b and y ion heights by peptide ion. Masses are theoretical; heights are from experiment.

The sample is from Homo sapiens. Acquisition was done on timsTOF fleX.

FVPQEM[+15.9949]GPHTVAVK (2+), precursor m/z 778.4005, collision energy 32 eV
416.287 61 y(4)
472.255 100 b(4)
751.446 43 y(7)
805.355 72 b(7)
808.468 42 y(8)
955.503 31 y(9)
1084.546 84 y(10)
1140.514 26 b(10)

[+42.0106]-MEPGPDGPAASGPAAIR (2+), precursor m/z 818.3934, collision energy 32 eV
288.203 100 y(2)
303.101 81 b(2)
359.240 64 y(3)
400.154 58 b(3)
527.330 68 y(5)
554.228 74 b(5)
584.352 63 y(6)
669.255 69 b(6)
671.383 87 y(7)
726.276 67 b(7)
742.421 69 y(8)
813.458 90 y(9)
823.329 27 b(8)
894.366 68 b(9)
910.510 88 y(10)
965.403 27 b(10)
967.532 73 y(11)
1179.612 51 y(13)
1236.633 54 y(14)
1333.686 44 y(15)

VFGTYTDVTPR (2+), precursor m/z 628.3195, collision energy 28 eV
304.166 62 b(3)
373.219 52 y(3)
568.277 85 b(5)
587.315 100 y(5)
688.362 71 y(6)
784.351 47 b(7)
851.426 75 y(7)
952.473 48 y(8)
1009.495 62 y(9)
1156.563 12 y(10)

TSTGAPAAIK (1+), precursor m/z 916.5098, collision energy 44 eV
331.234 65 y(3)
499.324 68 y(5)
570.361 50 y(6)
627.382 45 y(7)
657.320 100 b(8)
728.430 68 y(8)
770.404 66 b(9)

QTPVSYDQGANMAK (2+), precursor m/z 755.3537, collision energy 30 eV
218.150 100 y(2)
349.190 39 y(3)
463.233 61 y(4)
676.330 31 b(6)
719.350 18 y(7)
834.377 19 y(8)
997.441 21 y(9)
1084.473 19 y(10)
1280.594 46 y(12)

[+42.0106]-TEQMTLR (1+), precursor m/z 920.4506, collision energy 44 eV
401.167 100 b(3)
520.291 79 y(4)
532.207 80 b(4)
633.255 90 b(5)
648.350 64 y(5)

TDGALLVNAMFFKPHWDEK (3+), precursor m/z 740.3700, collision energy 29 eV
217.082 22 b(2)
274.103 23 b(3)
276.155 28 y(2)
345.140 48 b(4)
406.190 29 y(6)^2
458.225 49 b(5)
571.309 54 b(6)
577.262 33 y(4)
617.306 33 y(9)^2
670.377 55 b(7)
714.321 26 y(5)
718.345 62 y(11)^2
775.366 30 y(12)^2
811.373 36 y(6)
824.901 90 y(13)^2
881.443 89 y(14)^2
937.985 74 y(15)^2
939.468 50 y(7)
972.477 41 b(17)^2
973.503 22 y(16)^2
986.498 15 b(10)
1002.014 100 y(17)^2
1036.999 25 b(18)^2
1059.527 57 y(18)^2
1086.537 30 y(8)
1233.605 23 y(9)
1280.634 40 b(12)

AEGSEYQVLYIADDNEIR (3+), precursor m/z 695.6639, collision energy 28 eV
416.693 79 y(7)^2
473.235 63 y(8)^2
474.183 53 b(5)
531.289 42 y(4)
554.767 74 y(9)^2
611.309 33 y(10)^2
761.342 74 y(6)
765.305 43 b(7)
806.404 7 y(13)^2
832.380 66 y(7)
864.373 30 b(8)
945.464 57 y(8)
977.457 100 b(9)
1108.527 54 y(9)
1140.521 24 b(10)
1253.605 34 b(11)